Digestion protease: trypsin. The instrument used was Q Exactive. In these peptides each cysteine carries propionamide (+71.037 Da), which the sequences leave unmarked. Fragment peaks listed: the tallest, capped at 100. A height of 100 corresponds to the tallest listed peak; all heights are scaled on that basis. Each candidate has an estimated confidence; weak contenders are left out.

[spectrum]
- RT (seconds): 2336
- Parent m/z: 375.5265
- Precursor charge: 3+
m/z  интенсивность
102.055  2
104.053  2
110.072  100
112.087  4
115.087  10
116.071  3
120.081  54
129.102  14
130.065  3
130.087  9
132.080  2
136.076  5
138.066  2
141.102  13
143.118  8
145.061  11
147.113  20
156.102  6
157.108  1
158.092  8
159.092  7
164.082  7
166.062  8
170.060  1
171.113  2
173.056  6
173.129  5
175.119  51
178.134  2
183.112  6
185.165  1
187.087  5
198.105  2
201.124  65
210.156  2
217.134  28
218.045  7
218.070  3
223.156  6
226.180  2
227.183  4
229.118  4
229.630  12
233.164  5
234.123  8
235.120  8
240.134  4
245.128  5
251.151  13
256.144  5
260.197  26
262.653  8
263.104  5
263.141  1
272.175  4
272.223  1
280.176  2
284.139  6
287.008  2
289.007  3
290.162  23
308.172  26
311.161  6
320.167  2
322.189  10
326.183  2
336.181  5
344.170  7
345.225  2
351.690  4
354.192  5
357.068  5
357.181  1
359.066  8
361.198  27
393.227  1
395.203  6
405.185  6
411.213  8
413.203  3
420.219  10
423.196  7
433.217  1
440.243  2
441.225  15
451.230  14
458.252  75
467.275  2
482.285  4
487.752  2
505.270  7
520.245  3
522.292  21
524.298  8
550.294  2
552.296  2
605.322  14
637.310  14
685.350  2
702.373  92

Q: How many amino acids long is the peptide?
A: Length: 9 residues.

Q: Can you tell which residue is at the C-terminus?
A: Arginine, symbol R.

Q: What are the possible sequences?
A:
  DGLHPFPWR: very high

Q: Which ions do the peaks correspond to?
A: H immonium (110.07) | y5 (702.37) | y3 (458.25) | F immonium (120.08) | y1 (175.12) | int. PF-CO (217.13) | y2 (361.20) | int. GLH (308.17) | y3-NH3 (441.23) | y4 (605.32) | int. LH (251.15) | y3^2 (229.63) | a2 (145.06) | y6^2 (420.22) | y1-NH3 (158.09) | int. GL-CO (143.12) | int. HP (235.12) | W immonium (159.09) | y2-NH3 (344.17) | y8^2 (505.27) | b4 (423.20) | b4-H2O (405.19) | int. LH-CO (223.16) | a4 (395.20) | b2 (173.06) | int. PW (284.14) | int. PF (245.13) | int. PW-CO (256.14) | y5^2 (351.69) | R-NH3 immonium (112.09) | int. GL (171.11) | y5-NH3 (685.35) | y3-H2O (440.24) | y1-H2O (157.11)

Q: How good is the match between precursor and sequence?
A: Expected m/z 375.5260; deviation +1.2 ppm.

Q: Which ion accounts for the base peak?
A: m/z 110.072: H immonium, the immonium ion of histidine.

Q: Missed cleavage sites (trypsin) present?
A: No, none.